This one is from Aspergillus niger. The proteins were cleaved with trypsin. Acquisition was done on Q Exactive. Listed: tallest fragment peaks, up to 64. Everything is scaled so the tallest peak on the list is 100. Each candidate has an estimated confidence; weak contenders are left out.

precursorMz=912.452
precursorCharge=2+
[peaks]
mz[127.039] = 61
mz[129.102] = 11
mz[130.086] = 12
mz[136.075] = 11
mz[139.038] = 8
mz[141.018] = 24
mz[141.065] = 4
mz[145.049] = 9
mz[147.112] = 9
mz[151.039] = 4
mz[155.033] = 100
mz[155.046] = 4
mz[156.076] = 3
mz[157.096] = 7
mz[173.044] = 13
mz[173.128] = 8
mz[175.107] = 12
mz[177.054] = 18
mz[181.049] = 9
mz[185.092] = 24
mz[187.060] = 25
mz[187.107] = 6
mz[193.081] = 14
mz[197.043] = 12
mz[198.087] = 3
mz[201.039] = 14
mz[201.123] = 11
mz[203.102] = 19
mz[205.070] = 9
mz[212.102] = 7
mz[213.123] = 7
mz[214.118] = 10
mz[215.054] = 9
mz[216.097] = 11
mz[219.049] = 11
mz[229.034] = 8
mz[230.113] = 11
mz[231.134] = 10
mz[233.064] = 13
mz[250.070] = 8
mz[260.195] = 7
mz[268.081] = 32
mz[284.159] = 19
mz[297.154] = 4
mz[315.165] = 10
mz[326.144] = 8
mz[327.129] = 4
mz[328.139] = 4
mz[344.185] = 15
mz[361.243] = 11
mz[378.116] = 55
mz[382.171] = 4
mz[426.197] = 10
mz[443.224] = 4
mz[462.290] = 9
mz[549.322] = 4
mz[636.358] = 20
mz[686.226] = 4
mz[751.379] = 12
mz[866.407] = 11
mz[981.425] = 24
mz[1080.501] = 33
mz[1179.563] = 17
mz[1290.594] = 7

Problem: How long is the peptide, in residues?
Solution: Its length is 17 residues.

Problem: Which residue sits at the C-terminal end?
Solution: It is lysine (K).

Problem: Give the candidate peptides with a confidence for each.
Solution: TTVNTQVVDDDSSTTLK
P(correct): 0.99

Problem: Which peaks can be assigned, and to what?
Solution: y1-H2O at 129.102 | y1-NH3 at 130.086 | y1 at 147.112 | a2 at 175.107 | b2-H2O at 185.092 | b2 at 203.102 | y2 at 260.195 | b3-H2O at 284.159 | internal-TVN-H2O at 297.154 | internal-TVN at 315.165 | y3 at 361.243 | internal-VNTQ at 443.224 | y4 at 462.290 | y5 at 549.322 | y6 at 636.358 | y7 at 751.379 | y8 at 866.407 | y9 at 981.425 | y10 at 1080.501 | y11 at 1179.563 | y12-NH3 at 1290.594

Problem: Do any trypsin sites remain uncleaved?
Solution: Missed sites: 0.